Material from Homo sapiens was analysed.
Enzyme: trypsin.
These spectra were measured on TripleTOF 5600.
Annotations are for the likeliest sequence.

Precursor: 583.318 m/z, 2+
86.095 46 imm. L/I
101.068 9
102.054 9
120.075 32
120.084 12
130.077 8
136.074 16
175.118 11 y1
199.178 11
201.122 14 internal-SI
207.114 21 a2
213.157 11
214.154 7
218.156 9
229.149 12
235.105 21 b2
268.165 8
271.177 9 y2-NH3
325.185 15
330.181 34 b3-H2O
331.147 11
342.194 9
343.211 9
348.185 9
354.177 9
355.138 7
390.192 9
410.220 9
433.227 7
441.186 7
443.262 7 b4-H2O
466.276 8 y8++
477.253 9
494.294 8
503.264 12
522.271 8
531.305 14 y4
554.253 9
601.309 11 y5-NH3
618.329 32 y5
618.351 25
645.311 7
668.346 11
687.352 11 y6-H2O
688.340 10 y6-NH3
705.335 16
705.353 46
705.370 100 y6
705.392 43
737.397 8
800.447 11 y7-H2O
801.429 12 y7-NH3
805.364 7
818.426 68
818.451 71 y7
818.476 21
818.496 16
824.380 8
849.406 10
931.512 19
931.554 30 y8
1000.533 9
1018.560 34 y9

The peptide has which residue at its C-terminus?
Arginine [R].

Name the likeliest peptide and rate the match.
{"FSILSSGWLR": "very high"}